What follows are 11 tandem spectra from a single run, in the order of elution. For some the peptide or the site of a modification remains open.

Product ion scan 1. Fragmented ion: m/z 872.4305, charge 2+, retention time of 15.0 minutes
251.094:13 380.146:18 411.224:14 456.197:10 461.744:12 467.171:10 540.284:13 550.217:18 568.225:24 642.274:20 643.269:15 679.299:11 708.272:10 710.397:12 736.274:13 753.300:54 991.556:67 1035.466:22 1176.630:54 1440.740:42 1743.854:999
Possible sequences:
1) TSDYTGQPK[Carbamidomethyl]AVQTYK | low
Neutral mass: 1742.846 Da
Labelled peaks: 380.146 is internal-DYT | 411.224 is y3 | 467.171 is b4 | 550.217 is b5-H2O | 568.225 is b5 | 736.274 is b7-NH3 | 753.300 is b7 | 991.556 is y8 | 1035.466 is b9 | 1176.630 is y10 | 1440.740 is y12 | 1743.854 is precursor

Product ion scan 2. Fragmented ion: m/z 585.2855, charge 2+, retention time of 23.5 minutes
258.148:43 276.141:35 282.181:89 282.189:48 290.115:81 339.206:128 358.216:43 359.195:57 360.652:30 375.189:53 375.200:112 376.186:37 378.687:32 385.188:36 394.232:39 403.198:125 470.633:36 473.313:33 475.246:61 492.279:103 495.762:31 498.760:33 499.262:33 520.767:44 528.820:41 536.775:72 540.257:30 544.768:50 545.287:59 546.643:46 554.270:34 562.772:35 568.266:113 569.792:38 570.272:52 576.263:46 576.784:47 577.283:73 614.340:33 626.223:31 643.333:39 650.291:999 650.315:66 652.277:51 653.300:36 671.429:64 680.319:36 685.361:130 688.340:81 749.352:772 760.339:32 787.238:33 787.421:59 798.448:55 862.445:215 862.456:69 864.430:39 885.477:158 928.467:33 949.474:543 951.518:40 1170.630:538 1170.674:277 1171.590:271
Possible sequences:
1) GYSLVNM[Oxidation]DVR | low
Neutral mass: 1168.556 Da
Labelled peaks: 290.115 is b3-H2O | 375.189 is y6(2+) | 403.198 is b4-H2O | 475.246 is y8(2+) | 650.291 is y5 | 685.361 is y6-CH4SO | 749.352 is y6 | 798.448 is y7-CH4SO | 862.445 is y7 | 885.477 is y8-CH4SO | 949.474 is y8

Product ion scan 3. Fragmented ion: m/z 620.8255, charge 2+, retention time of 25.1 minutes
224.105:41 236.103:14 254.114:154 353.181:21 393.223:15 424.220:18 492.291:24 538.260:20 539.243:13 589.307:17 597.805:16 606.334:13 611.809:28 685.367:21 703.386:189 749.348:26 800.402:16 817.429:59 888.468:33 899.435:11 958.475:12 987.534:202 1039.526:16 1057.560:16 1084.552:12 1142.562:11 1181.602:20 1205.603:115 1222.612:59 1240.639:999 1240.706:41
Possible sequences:
1) SPS[Dehydrated]VANPNVAFR | medium
2) S[Dehydrated]PSVANPNVAFR | very low
The peaks do not settle the modification site.
Neutral mass: 1239.636 Da
Labelled peaks for the leading candidate: 236.103 is b3-H2O | 254.114 is b3 | 353.181 is b4 | 393.223 is y3 | 424.220 is b5 | 492.291 is y4 | 538.260 is b6 | 589.307 is y5-NH3 | 606.334 is y5 | 703.386 is y6 | 800.402 is y7-NH3 | 817.429 is y7 | 888.468 is y8 | 987.534 is y9 | 1039.526 is y10-NH3 | 1240.639 is precursor

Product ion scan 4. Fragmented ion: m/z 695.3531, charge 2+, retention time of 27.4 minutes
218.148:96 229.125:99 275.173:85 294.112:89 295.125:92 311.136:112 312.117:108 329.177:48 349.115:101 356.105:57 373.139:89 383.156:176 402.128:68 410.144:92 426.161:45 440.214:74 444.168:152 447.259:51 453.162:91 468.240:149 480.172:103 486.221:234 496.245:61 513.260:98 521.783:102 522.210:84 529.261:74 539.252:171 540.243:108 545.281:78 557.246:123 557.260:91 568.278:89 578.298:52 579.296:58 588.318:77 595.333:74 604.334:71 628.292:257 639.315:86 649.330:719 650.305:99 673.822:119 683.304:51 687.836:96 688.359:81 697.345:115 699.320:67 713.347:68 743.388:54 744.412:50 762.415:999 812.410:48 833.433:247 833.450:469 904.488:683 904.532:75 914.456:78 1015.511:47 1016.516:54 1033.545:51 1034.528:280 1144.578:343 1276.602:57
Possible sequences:
1) LN[Deamidated]QEAAIAMTAGAK | medium
2) LNQ[Deamidated]EAAIAMTAGAK | very low
The peaks do not settle the modification site.
Neutral mass: 1388.692 Da
Labelled peaks for the leading candidate: 218.148 is y2 | 275.173 is y3 | 329.177 is a3 | 444.168 is internal-N[Deamidated]QEA | 447.259 is y5 | 486.221 is b4 | 529.261 is a5 | 539.252 is b5-H2O | 557.260 is b5 | 578.298 is y6 | 628.292 is b6 | 649.330 is y7 | 744.412 is y8-H2O | 762.415 is y8 | 812.410 is b8 | 833.450 is y9 | 904.488 is y10 | 1015.511 is y11-H2O | 1016.516 is y11-NH3 | 1033.545 is y11 | 1144.578 is y12-NH3 | 1276.602 is y13

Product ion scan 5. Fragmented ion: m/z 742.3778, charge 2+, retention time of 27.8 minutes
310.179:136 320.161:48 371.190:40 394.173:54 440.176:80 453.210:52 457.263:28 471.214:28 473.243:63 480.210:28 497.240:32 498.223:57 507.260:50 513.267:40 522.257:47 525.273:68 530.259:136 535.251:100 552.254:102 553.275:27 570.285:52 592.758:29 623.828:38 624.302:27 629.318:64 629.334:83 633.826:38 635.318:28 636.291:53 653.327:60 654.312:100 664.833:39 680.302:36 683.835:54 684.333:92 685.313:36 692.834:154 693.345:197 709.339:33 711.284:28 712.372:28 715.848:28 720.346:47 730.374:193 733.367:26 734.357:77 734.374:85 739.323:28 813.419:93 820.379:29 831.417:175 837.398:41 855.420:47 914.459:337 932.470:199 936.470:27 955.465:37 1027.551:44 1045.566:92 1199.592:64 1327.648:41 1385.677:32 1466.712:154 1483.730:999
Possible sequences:
1) VGE[Dehydrated]GNLTTTVGYYK | low
2) VGEGNLT[Dehydrated]TTVGYYK | low
The peaks do not settle the modification site.
Neutral mass: 1482.741 Da
Labelled peaks for the leading candidate: 310.179 is y2 | 320.161 is internal-VGY | 473.243 is y3 | 530.259 is y4 | 535.251 is b6-NH3 | 629.334 is y5 | 635.318 is b7-H2O | 636.291 is b7-NH3 | 653.327 is b7 | 683.835 is y13-H2O(2+) | 684.333 is y13-NH3(2+) | 692.834 is y13(2+) | 712.372 is y6-H2O | 730.374 is y6 | 733.367 is precursor-H2O(2+) | 813.419 is y7-H2O | 831.417 is y7 | 837.398 is b9-H2O | 855.420 is b9 | 914.459 is y8-H2O | 932.470 is y8 | 936.470 is b10-H2O | 1027.551 is y9-H2O | 1045.566 is y9 | 1199.592 is y11-NH3 | 1327.648 is y12

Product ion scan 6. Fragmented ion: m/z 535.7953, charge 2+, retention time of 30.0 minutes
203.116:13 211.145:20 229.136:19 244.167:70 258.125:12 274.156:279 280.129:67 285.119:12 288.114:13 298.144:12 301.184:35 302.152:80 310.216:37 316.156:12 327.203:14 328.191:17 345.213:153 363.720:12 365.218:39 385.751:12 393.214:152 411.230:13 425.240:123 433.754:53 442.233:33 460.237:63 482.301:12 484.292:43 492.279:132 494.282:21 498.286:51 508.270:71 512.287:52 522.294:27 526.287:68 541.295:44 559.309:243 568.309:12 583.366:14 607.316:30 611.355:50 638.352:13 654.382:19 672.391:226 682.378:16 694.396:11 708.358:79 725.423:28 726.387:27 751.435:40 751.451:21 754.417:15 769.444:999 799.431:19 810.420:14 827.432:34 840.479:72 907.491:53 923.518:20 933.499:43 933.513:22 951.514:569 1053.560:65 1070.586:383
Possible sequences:
1) FT[Dehydrated]APLVDTPK | fairly high
Modifications: dehydration on T2
Calculated monoisotopic mass: 1069.5808 Da
Explained intensity: 65%
Neutral mass: 1069.576 Da
Residues the ladder does not order: P9-K10
Labelled peaks: 203.116 is a2 | 211.145 is internal-PL | 244.167 is y2 | 274.156 is a3 | 302.152 is b3 | 327.203 is y3-H2O | 328.191 is y3-NH3 | 345.213 is y3 | 365.218 is internal-T[Dehydrated]APL | 425.240 is internal-PLVD | 442.233 is y4-H2O | 460.237 is y4 | 484.292 is a5 | 494.282 is b5-H2O | 512.287 is b5 | 526.287 is internal-PLVDT | 541.295 is y5-H2O | 559.309 is y5 | 611.355 is b6 | 654.382 is y6-H2O | 672.391 is y6 | 726.387 is b7 | 751.435 is y7-H2O | 769.444 is y7 | 799.431 is a8 | 827.432 is b8 | 840.479 is y8 | 923.518 is y9 | 1070.586 is precursor

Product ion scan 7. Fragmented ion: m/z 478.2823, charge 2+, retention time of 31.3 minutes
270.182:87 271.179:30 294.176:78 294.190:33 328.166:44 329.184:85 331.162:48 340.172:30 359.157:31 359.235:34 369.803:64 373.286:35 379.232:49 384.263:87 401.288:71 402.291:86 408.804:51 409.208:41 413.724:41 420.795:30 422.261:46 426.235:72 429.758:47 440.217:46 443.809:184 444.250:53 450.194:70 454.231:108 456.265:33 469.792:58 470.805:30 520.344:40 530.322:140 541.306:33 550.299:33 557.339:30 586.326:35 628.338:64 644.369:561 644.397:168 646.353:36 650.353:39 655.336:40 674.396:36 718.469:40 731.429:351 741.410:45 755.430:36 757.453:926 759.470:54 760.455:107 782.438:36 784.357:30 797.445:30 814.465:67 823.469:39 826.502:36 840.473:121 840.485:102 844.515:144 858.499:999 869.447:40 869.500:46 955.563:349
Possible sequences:
1) PTINQ[Deamidated]LIR | high
Modifications: deamidation on Q5
Calculated monoisotopic mass: 954.5498 Da
Explained intensity: 50%
Neutral mass: 954.550 Da
Residues the ladder does not order: L6-R8
Labelled peaks: 271.179 is y2-NH3 | 294.176 is b3-H2O | 329.184 is internal-TIN | 379.232 is y6(2+) | 384.263 is y3-NH3 | 401.288 is y3 | 409.208 is b4-NH3 | 426.235 is b4 | 429.758 is y7(2+) | 530.322 is y4 | 644.369 is y5 | 650.353 is b6-H2O | 757.453 is y6 | 840.485 is y7-H2O | 858.499 is y7

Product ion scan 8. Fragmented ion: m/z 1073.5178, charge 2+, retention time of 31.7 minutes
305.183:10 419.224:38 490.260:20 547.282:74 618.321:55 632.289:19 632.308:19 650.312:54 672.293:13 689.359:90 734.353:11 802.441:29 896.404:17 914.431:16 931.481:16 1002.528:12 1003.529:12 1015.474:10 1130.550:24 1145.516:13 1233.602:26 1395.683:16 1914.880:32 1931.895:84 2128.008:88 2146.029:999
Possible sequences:
1) TITGNYTYTEAELAAGANTGK | high
Modifications: none
Calculated monoisotopic mass: 2145.0226 Da
Explained intensity: 89%
Neutral mass: 2145.021 Da
Residues the ladder does not order: T1-I2, T3-Y6, T19-K21
Labelled peaks: 305.183 is y3 | 419.224 is y4 | 490.260 is y5 | 547.282 is y6 | 618.321 is y7 | 632.308 is b6-H2O | 650.312 is b6 | 689.359 is y8 | 802.441 is y9 | 896.404 is b8-H2O | 914.431 is b8 | 931.481 is y10 | 1002.528 is y11 | 1003.529 is y11 isotope | 1015.474 is b9 | 1395.683 is y14 | 1914.880 is y19-NH3 | 1931.895 is y19 | 2146.029 is precursor

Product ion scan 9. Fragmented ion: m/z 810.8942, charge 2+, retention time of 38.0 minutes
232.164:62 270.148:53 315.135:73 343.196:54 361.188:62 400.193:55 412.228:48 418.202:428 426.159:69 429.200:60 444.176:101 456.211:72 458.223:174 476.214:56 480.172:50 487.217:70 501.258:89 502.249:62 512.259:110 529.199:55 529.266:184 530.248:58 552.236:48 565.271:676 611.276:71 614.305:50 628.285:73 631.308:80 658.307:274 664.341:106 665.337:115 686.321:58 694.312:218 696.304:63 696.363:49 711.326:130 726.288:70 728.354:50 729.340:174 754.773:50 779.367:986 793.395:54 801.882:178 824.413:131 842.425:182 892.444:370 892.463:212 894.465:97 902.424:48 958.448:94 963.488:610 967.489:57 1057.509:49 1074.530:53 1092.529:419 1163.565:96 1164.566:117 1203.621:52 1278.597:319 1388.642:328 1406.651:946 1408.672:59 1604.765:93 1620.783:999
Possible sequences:
1) TLQN[Deamidated]AEAIDVFGEGR | high
Modifications: deamidation on N4
Calculated monoisotopic mass: 1619.7791 Da
Explained intensity: 74%
Neutral mass: 1619.774 Da
Residues the ladder does not order: T1-L2, G12-R15
Labelled peaks: 343.196 is b3 | 400.193 is y4-H2O | 418.202 is y4 | 429.200 is internal-EAID | 458.223 is b4 | 529.266 is b5 | 565.271 is y5 | 658.307 is b6 | 664.341 is y6 | 711.326 is b7-H2O | 729.340 is b7 | 779.367 is y7 | 801.882 is precursor-H2O(2+) | 824.413 is b8-H2O | 842.425 is b8 | 892.444 is y8 | 963.488 is y9 | 1074.530 is y10-H2O | 1092.529 is y10 | 1163.565 is y11 | 1164.566 is y11 isotope | 1278.597 is y12 | 1388.642 is y13-H2O | 1406.651 is y13 | 1620.783 is precursor

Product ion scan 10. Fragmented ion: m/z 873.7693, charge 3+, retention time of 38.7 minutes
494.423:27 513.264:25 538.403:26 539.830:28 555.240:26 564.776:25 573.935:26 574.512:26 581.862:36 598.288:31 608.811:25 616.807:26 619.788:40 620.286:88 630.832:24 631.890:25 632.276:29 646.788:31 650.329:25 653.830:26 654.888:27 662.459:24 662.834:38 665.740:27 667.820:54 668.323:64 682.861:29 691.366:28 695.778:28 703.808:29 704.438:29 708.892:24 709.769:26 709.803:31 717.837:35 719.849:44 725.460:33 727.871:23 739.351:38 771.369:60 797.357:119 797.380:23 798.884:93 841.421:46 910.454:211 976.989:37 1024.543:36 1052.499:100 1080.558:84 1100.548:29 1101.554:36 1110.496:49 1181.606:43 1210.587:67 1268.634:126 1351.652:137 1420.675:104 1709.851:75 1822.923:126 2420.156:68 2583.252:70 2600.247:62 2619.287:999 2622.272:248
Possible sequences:
1) AKPGDLANNGNGQ[Deamidated]ISTGIIEFTTDGK | low
2) AKPGDLANNGN[Deamidated]GQISTGIIEFTTDGK | very low
3) AKPGDLANN[Deamidated]GNGQISTGIIEFTTDGK | very low
The peaks do not settle the modification site.
Neutral mass: 2618.286 Da
Labelled peaks for the leading candidate: 619.788 is b13(2+) | 667.820 is b14-NH3(2+) | 668.323 is y6 | 682.861 is y13-NH3(2+) | 691.366 is y13(2+) | 719.849 is b15(2+) | 797.357 is y7 | 798.884 is b17(2+) | 841.421 is y16(2+) | 910.454 is y8 | 1052.499 is b11 | 1080.558 is y10 | 1100.548 is b22(2+) | 1181.606 is y11 | 1210.587 is y24(2+) | 1268.634 is y12 | 1351.652 is b14 | 1420.675 is b15-H2O | 1709.851 is b18 | 1822.923 is b19 | 2420.156 is y24 | 2619.287 is precursor

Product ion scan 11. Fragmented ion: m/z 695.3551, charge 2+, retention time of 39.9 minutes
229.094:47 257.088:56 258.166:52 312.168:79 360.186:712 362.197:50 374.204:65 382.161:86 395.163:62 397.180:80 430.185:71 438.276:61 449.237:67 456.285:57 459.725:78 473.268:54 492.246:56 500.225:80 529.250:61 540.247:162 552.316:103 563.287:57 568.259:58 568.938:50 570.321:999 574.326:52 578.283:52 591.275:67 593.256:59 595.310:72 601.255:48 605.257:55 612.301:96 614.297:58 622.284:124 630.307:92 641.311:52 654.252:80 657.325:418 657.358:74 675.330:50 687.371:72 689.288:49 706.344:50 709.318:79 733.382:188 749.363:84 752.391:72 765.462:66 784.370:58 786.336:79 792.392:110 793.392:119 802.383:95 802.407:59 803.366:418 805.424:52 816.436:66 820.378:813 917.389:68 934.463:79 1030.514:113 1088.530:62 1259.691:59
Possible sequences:
1) NLTQEAYPILGGN | medium
Neutral mass: 1388.696 Da
Labelled peaks: 229.094 is y3-H2O | 360.186 is y4 | 374.204 is internal-YPI | 473.268 is y5 | 570.321 is y6 | 733.382 is y7 | 820.378 is b7 | 1030.514 is b9

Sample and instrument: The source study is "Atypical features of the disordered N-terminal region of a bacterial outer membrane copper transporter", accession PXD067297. The origin of the sample is Caulobacter vibrioides NA1000. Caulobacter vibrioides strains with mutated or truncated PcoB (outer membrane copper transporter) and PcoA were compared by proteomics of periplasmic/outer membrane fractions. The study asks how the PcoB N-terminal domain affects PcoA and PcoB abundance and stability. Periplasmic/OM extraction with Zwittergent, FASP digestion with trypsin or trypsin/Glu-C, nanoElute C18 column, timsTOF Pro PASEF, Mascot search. Protease used: trypsin. Data acquired on timsTOF Pro.